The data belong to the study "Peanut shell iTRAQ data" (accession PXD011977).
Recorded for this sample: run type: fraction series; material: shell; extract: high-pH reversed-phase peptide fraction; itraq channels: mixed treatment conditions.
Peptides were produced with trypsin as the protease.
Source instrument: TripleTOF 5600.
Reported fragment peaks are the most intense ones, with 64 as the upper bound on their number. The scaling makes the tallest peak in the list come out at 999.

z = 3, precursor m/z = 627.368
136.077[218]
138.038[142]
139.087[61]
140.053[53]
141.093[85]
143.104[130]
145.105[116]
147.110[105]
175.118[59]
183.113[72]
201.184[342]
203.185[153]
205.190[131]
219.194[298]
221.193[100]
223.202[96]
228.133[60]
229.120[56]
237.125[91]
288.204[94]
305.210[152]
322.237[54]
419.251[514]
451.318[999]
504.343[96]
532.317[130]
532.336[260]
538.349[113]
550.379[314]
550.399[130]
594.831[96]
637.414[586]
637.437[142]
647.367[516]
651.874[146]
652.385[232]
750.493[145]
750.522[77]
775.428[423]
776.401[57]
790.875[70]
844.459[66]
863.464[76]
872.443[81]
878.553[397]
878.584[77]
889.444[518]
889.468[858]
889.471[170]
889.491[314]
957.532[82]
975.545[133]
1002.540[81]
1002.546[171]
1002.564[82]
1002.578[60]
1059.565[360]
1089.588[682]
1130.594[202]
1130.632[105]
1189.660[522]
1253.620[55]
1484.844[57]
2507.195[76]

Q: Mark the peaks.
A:
- int(NI), 228.133
- cleaved tag, 305.210
- b1+, 419.251
- y1+, 451.318
- a2+, 504.343
- b2+, 532.336
- y2+, 550.379
- y3+, 637.414
- b3+, 647.367
- y4+, 750.493
- b4+, 775.428
- b5-NH3+, 872.443
- y6+, 878.553
- b5+, 889.468
- b6+, 1002.546
- b7+, 1059.565
- b8+, 1130.594

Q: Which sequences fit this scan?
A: [iTRAQ8plex]-NLDQNIGALSVK[iTRAQ8plex]
Estimated probability: 99%
Close rivals: n/a